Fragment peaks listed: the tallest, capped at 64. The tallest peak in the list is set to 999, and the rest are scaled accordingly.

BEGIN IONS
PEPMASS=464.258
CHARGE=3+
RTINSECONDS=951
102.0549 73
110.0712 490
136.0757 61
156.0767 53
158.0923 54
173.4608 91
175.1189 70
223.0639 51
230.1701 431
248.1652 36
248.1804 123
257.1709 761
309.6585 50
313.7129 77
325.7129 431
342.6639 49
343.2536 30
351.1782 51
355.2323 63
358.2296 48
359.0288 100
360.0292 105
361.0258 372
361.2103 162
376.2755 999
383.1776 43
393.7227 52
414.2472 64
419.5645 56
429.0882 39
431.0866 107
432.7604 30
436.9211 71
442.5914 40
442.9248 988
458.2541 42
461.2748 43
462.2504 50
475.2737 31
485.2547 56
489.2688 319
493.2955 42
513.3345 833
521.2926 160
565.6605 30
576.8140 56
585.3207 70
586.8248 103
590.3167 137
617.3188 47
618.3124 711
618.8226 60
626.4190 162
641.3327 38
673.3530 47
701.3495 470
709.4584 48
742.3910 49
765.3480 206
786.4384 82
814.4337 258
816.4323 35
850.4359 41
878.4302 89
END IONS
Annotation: 376.2755 y1; 513.3345 y2; 257.1709 y2^2; 626.4190 y3; 313.7129 y3^2; 361.2103 b1; 489.2688 b2; 618.3124 b3; 765.3480 b4; 878.4302 b5; 709.4584 y4-64; 701.3495 b4-64; 814.4337 b5-64; 461.2748 a2; 590.3167 a3; 850.4359 a5; 442.9248 prec-64^3; 458.2541 prec-18^3; 102.0549 immonium E; 110.0712 immonium H; 230.1701 tag ion
Assignment: [TMT6plex]-MQEM[Oxidation]LHK[TMT6plex] - confident, 99%
Modified residues: a TMT 6/10/11-plex tag on the N-terminus, oxidation on M4 and a TMT 6/10/11-plex tag on K7 | Molecular formula: C54[13C]8H105N13[15N]2O16S2 | Calculated mass: 1389.7514 Da | Backbone bonds with an ion: 6 of 6 | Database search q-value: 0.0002 | From protein: Septin-4 (SEPTIN4, O43236) | Position in protein: 463-469 | Observed mass: 1389.752 Da | Stretches of unproven order: none

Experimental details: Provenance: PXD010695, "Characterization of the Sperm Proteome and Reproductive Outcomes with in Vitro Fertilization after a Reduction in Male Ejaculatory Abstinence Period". The sample under study is from Homo sapiens. Recorded for this sample: material: sperm from semen; clinical group: normal. Protein digestion was performed with trypsin. MS2 spectra: HCD, acquired on Orbitrap Fusion.